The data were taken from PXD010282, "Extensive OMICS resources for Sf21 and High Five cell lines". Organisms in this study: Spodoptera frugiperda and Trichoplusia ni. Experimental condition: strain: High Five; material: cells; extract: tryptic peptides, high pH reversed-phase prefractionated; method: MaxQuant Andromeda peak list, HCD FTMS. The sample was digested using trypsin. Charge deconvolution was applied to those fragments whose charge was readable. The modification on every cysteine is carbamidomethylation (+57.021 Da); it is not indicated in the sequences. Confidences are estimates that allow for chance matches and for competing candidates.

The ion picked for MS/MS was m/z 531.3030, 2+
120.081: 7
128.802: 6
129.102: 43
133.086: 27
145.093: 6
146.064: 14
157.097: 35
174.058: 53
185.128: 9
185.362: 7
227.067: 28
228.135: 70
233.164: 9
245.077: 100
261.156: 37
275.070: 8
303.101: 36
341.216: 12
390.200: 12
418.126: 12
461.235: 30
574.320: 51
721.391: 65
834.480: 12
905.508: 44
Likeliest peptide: [Carbamyl]-IALFIAEGGK
Assignment confidence: 85%
Formula: C49H80N12O14 | Error: -0.2 ppm | Cleavages seen: 7 of 9 | Neutral mass: 1060.591 Da | Order taken from the database: G8-K10
Peak labels:
120.081: 7 (F immonium)
128.802: 6 (?)
129.102: 43 (a1)
133.086: 27 (?)
145.093: 6 (?)
146.064: 14 (?)
157.097: 35 (b1)
174.058: 53 (?)
185.128: 9 (internal AL)
185.362: 7 (?)
227.067: 28 (?)
228.135: 70 (b2)
233.164: 9 (?)
245.077: 100 (?)
261.156: 37 (y3)
275.070: 8 (?)
303.101: 36 (?)
341.216: 12 (b3)
390.200: 12 (y4)
418.126: 12 (?)
461.235: 30 (y5)
574.320: 51 (y6)
721.391: 65 (y7)
834.480: 12 (y8)
905.508: 44 (y9)